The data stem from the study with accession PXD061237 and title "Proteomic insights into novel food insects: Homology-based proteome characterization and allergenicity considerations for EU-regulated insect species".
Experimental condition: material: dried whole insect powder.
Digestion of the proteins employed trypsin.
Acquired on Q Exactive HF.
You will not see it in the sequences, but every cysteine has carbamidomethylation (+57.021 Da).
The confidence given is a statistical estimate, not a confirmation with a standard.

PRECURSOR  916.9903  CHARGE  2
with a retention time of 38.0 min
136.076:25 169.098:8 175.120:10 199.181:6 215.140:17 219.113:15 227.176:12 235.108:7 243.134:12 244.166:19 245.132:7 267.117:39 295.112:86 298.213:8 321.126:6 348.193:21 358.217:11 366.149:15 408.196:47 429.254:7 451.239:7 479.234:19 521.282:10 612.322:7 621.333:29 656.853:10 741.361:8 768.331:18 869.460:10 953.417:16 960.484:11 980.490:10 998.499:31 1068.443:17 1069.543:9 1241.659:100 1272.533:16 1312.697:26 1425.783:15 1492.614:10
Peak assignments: 244.17 (y2); 960.48 (y8); 1241.66 (y11); 621.33 (y11 2+); 1312.70 (y12); 656.85 (y12 2+); 1425.78 (y13); 295.11 (b2); 408.20 (b3); 521.28 (b4); 612.32 (y11-H2O 2+); 267.12 (a2); 169.10 (int. AP); 199.18 (int. IL-CO); 227.18 (int. IL); 245.13 (int. MI); 298.21 (int. ILA); 358.22 (int. MIL); 429.25 (int. MILA); 136.08 (immonium Y)
Leading candidate: YMILAPAIMQAEKEPK (90%)
Chemical formula: C83H137N19O23S2
Monoisotopic mass: 1831.9576 Da
Error: +4.6 ppm
Bonds covered: 6 of 15
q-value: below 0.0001
Precursor neutral mass: 1831.966 Da
Order not shown by the fragments: Y1-M2, P6-I8, M9-E14, P15-K16